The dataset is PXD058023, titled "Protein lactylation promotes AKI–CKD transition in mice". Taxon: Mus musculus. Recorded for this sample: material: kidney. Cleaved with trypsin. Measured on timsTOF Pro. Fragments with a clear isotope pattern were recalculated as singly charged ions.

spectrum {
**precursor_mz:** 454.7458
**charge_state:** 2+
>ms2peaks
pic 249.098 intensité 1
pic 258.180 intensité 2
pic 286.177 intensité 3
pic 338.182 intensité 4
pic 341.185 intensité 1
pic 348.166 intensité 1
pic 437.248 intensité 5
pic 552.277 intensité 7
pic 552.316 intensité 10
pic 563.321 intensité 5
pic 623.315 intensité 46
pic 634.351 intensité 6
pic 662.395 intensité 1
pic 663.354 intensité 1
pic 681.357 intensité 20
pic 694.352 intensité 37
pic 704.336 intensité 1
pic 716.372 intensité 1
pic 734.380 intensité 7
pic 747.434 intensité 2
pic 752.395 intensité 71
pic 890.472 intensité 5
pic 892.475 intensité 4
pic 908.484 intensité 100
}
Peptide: K(+86.04)AADYVR
Match confidence: 90%
Modified residues: hydroxyisobutyrylation on K1; Molecular formula: C40H65N11O13; Calculated mass: 907.4763 Da; Error: +0.8 ppm; Cleavages seen: 5 of 6; Protein match: Mitochondrial pyruvate carrier 1 (Mpc1, P63030)
What each peak is:
908.484  precursor
623.315  y(5)
694.352  y(6)
734.380  b(6)
552.277  y(4)
437.248  y(3)
286.177  b(2)
258.180  a(2)
716.372  b(6)-18